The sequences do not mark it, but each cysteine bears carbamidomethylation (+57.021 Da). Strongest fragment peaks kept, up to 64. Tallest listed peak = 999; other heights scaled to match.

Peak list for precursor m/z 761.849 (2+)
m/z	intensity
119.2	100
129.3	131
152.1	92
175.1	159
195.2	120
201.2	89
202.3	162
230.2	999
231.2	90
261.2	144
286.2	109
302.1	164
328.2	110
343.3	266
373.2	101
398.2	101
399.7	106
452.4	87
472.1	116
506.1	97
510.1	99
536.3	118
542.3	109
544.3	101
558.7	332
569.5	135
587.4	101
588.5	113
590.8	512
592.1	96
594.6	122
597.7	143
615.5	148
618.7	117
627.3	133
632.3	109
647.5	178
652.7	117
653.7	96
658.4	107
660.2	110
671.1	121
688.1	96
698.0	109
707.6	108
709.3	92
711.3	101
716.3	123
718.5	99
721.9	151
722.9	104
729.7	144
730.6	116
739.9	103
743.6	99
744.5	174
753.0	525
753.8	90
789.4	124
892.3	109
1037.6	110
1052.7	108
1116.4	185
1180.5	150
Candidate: TQLPGM[Oxidation]VEDAM[Oxidation]NGK
Probability: 90%
PTMs: oxidation on M6 and oxidation on M11 | Calculated mass: 1521.6803 Da | Intensity explained: 33% | Cleavages seen: 4 of 13 | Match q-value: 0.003 | Precursor neutral mass: 1521.683 Da
Fragment matches: 230.2: b2, 753.0: parent-H2O(2+), 590.8: y11(2+), 343.3: b3, 647.5: y12(2+), 202.3: a2, 1180.5: y11, 627.3: b6-NH3, 536.3: y5, 542.3: y10(2+)

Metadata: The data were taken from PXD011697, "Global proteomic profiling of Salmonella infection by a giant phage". Origin (species): Salmonella phage SPN3US. Sample conditions: material: cells; medium: M9CA medium with glucose. The protease here was trypsin. The instrument was Orbitrap Fusion Lumos. Expect fragment mass errors of up to 0.5 m/z.